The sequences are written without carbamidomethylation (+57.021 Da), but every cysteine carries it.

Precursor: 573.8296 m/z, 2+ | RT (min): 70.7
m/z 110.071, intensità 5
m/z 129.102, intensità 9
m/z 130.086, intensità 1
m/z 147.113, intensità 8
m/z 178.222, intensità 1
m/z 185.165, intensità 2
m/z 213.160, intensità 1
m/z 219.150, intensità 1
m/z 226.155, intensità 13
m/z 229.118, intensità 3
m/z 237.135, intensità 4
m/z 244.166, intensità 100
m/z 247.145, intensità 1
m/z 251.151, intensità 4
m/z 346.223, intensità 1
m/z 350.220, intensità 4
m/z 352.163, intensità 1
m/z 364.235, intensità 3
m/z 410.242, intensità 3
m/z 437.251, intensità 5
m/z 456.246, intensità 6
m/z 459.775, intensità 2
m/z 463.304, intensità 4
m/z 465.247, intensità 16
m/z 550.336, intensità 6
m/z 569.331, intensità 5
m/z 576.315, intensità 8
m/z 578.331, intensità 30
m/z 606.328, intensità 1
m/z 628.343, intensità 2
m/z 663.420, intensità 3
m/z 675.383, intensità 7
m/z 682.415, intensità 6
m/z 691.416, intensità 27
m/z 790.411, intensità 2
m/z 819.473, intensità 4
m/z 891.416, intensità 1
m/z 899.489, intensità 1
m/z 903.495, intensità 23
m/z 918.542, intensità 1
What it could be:
  IDVHLLPDPK [confident]
PTMs: none | Precursor mass error: +0.2 ppm | Intensity explained: 91% | Cleavages seen: 7 of 9 | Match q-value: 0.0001
Matched peaks: 110.071 H immonium, 129.102 y1-H2O, 130.086 y1-NH3, 147.113 y1, 226.155 y2-H2O, 229.118 b2, 237.135 int VH, 244.166 y2, 251.151 int HL, 350.220 int VHL, 352.163 int DVH, 364.235 int HLL, 410.242 y7^2, 437.251 a4, 456.246 y4, 459.775 y8^2, 463.304 int VHLL, 465.247 b4, 550.336 a5, 569.331 y5, 578.331 b5, 663.420 a6, 682.415 y6, 691.416 b6, 819.473 y7, 903.495 b8, 918.542 y8

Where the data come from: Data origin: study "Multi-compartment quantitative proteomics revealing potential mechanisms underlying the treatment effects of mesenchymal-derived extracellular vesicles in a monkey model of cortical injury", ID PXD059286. Sample origin: Macaca mulatta. Conditions of this sample: material: depleted plasma; health: cortical injury of primary motor cortex; time: 14 days after injury (before second infusion). Protease for the digest: trypsin. The measurements used Orbitrap Fusion Lumos as the mass spectrometer and HCD for fragmentation.